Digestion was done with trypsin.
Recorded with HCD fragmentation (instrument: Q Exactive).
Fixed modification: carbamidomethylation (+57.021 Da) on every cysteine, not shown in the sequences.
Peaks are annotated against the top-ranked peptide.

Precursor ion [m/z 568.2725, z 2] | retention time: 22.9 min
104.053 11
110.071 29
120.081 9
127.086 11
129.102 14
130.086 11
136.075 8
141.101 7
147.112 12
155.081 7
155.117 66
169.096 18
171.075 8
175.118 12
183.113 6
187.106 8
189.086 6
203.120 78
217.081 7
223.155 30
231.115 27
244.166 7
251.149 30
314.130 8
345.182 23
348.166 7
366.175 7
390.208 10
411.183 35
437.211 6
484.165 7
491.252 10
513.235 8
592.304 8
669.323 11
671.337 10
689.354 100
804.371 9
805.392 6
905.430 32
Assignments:
689.35	y7
203.12	a2
905.43	y9
231.12	b2
345.18	y7^2
175.12	y1
104.05	Imm-M
491.25	y5
671.34	y7-H2O
390.21	y4
804.37	y8
592.30	y6
217.08	TD internal
189.09	TD-CO internal
Best hit: VMTDPTTGASR (prob. 0.99)
Calculated monoisotopic mass: 1134.5339 Da
Error: -3.1 ppm
Matched intensity: 48%
Backbone bonds with an ion: 7 of 10
Precursor neutral mass: 1134.530 Da
Residues the ladder does not order: V1-M2, G8-S10